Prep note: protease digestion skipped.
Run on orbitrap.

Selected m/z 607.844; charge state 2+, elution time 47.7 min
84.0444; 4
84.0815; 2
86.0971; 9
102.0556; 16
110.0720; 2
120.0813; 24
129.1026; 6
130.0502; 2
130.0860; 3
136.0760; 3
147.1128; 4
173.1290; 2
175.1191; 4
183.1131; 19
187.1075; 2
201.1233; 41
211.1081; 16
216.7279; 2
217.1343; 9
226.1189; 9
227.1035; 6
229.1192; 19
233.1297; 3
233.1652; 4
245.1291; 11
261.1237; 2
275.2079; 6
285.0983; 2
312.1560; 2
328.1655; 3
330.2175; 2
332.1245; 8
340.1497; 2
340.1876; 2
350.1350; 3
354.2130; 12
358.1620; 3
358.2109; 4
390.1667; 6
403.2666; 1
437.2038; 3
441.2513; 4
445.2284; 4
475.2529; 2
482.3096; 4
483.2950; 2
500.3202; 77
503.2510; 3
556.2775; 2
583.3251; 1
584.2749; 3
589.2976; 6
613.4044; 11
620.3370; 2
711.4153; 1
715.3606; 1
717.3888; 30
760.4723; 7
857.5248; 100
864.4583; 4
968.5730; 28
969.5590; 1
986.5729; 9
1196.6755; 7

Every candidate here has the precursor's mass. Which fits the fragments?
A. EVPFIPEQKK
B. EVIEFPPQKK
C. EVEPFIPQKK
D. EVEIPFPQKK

C, sequence EVEPFIPQKK. b and y ions matched to peaks: 5 for A, 7 for B, 11 for C and 9 for D.

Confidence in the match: 99%
Explained peaks:
857.5248,y(7)
500.3202,y(4)
201.1233,a(2)
120.0813,F immonium
229.1192,b(2)
102.0556,a(1)
211.1081,b(2)-H2O
354.2130,PQK internal
245.1291,PF internal
613.4044,y(5)
986.5729,y(8)
217.1343,PF-CO internal
86.0971,L/I immonium
226.1189,PQ internal
760.4723,y(6)
275.2079,y(2)
227.1035,EP internal
129.1026,y(1)-H2O
84.0444,E-H2O immonium
147.1128,y(1)
482.3096,y(4)-H2O
358.2109,PFI internal
584.2749,b(5)-H2O
437.2038,b(4)-H2O
358.1620,b(3)
130.0860,y(1)-NH3
84.0815,K-NH3 immonium
340.1497,b(3)-H2O
483.2950,y(4)-NH3
711.4153,PFIPQK internal
583.3251,PFIPQ internal
715.3606,b(6)
403.2666,y(3)